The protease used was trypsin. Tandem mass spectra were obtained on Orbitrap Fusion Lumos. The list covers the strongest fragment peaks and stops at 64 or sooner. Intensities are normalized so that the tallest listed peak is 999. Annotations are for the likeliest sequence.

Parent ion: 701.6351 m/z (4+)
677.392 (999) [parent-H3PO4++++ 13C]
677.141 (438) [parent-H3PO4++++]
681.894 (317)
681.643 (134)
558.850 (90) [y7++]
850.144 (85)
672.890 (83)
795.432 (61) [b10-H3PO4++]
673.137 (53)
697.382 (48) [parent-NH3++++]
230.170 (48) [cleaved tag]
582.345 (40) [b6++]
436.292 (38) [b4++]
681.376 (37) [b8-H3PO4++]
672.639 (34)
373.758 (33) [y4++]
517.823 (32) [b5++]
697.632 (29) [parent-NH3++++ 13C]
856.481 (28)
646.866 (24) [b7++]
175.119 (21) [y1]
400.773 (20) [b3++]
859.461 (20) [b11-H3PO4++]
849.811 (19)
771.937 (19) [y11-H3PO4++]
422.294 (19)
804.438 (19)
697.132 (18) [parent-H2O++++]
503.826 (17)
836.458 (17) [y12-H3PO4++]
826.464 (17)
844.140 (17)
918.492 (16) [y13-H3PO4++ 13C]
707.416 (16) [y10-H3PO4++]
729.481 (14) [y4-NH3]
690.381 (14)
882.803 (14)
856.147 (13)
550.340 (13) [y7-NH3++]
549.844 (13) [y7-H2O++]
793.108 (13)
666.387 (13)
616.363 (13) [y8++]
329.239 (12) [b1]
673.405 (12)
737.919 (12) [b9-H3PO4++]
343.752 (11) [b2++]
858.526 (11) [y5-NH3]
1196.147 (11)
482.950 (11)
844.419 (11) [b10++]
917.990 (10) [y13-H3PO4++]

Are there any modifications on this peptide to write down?
The answer is yes: a TMT 6/10/11-plex tag on the N-terminus, a TMT 6/10/11-plex tag on K2, phosphorylation on S8 and a TMT 6/10/11-plex tag on K16.

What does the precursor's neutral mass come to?
From (m/z − 1.00728) × 4 we get 2802.511 Da.

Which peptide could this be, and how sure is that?
(tmt)-VK(tmt)NAYEES(ph)LDQLETLK(tmt)R
Probability: 99%
Alternative assignments: none in contention

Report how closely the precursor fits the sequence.
Taking 701.6357 as the calculated m/z, the error equals -0.9 ppm.